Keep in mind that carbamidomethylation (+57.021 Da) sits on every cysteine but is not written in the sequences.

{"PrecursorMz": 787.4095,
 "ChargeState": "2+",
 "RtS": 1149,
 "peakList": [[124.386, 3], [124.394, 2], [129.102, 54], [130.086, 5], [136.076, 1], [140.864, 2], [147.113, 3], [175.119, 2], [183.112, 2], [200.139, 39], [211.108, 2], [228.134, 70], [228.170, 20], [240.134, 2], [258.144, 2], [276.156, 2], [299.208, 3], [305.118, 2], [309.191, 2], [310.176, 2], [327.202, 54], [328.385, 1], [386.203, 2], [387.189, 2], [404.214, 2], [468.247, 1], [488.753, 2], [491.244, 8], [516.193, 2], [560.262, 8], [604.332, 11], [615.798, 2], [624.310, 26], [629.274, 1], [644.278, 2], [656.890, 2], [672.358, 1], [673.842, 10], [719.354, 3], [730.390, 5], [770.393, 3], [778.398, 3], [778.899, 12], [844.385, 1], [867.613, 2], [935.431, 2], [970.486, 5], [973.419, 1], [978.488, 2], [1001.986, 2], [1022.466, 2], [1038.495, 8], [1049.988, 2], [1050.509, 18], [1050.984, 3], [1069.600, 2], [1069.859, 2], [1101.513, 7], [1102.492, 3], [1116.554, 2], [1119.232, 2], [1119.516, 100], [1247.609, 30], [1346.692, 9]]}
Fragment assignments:
1119.516 → y10
228.134 → b2
327.202 → b3
129.102 → y1-H2O
200.139 → a2
1247.609 → y11
624.310 → y11++
228.170 → internal VK
778.899 → parent-NH3++
604.332 → y5
673.842 → y12++
1346.692 → y12
560.262 → y10++
491.244 → y4
1101.513 → y10-H2O
730.390 → y13++
130.086 → y1-NH3
970.486 → b9
299.208 → a3
719.354 → y6
1102.492 → y10-NH3
147.113 → y1
778.398 → parent-H2O++
404.214 → y3
258.144 → y2-H2O
276.156 → y2
309.191 → b3-H2O
615.798 → y11-NH3++
310.176 → b3-NH3
1022.466 → y9
935.431 → y8
516.193 → internal PSSED
386.203 → y3-H2O
211.108 → b2-NH3
387.189 → y3-NH3
629.274 → internal PSSEDL
Proposed sequence: NLVKPSSEDLSQEK 99%
PTMs: none
Theoretical neutral mass: 1572.7995 Da
Intensity explained: 88%
Bonds covered: 12 of 13
Neutral mass: 1572.804 Da
Order taken from the database: S7-E8

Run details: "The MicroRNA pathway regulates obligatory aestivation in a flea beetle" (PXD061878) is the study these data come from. Derived from Psylliodes chrysocephalus. Conditions of this sample: material: whole body, adult females (pool of 4). Cleavage enzyme: trypsin. Acquisition: HCD on Q Exactive.